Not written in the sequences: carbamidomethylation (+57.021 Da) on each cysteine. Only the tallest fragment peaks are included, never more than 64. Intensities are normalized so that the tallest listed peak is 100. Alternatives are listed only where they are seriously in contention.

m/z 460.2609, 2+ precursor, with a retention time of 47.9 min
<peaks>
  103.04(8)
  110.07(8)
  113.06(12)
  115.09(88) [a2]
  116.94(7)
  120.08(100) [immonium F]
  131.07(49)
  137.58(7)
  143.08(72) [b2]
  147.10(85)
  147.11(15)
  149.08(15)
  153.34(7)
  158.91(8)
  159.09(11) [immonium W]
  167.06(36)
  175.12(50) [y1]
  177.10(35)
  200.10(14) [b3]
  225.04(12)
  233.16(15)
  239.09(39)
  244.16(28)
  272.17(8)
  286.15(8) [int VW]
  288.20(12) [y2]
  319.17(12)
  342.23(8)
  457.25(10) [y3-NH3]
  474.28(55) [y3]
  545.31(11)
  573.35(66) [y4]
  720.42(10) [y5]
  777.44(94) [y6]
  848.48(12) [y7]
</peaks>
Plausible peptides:
  AAGFVWLR, 99%
Error: -0.4 ppm
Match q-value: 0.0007

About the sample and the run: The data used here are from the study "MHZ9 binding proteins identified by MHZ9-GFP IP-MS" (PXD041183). The biological material was derived from Oryza sativa. Experimental condition: material: etiolated seedlings; treatment: ethylene; dose: 10 μL/L; time: 8 h ethylene, 2-day-old seedlings; extract: GFP-Trap immunoprecipitation. Proteins were cut into peptides with trypsin. Data acquired on Q Exactive.